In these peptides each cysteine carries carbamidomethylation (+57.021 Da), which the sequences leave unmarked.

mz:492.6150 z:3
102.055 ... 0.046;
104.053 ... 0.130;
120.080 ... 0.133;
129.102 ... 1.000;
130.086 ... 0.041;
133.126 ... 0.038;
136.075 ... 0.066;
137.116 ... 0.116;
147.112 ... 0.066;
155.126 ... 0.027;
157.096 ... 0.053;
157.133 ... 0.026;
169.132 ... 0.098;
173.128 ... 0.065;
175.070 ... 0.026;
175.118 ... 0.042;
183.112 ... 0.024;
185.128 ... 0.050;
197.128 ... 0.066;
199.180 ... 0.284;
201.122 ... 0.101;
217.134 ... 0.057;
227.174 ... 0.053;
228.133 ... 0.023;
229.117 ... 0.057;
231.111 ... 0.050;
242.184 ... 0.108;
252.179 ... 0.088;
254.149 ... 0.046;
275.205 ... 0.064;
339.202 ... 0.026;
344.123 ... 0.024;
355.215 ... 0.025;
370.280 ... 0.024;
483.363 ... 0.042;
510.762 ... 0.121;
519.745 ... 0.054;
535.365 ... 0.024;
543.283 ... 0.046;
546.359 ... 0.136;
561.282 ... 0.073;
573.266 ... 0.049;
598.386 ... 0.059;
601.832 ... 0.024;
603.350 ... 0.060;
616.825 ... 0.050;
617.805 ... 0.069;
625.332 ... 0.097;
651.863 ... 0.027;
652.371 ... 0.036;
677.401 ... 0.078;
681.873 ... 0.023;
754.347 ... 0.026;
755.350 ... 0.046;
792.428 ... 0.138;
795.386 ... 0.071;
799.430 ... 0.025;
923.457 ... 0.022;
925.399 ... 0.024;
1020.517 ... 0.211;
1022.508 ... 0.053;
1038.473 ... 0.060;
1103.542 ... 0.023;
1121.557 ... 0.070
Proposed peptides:
1. IIKTPMDMGTIKK, confident, 99%
Modifications: none | Error: -1.3 ppm | Intensity explained: 58% | Bonds covered: 10 of 12 | Protein: Bromodomain-containing protein 4 (BRD4, O60885) | Protein positions: 100-112 | Taxon: Homo sapiens | Order taken from the database: G9-I11
Labelled peaks: 104.053 is immonium M, 129.102 is y1-18, 130.086 is y1-17, 147.112 is y1, 169.132 is b3-18^2, 199.180 is a2, 227.174 is b2, 275.205 is y2, 339.202 is y6^2, 344.123 is PMD internal, 370.280 is y3-18, 510.762 is y9^2, 535.365 is b5-18, 546.359 is y5, 561.282 is y10^2, 616.825 is y11-17^2, 625.332 is y11^2, 677.401 is y6, 681.873 is y12^2, 792.428 is y7, 799.430 is b7, 923.457 is y8, 1020.517 is y9, 1103.542 is y10-18, 1121.557 is y10

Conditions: The sample originates from Homo sapiens. Sample conditions: extract: whole proteome; method: triplex SILAC (light/medium/heavy), basic reversed-phase fractionation, Q Exactive; silac mix: light lenalidomide 1 uM, medium lenalidomide 10 uM, heavy DMSO; fraction: 18. The proteins underwent trypsin digestion. Fragmentation = HCD.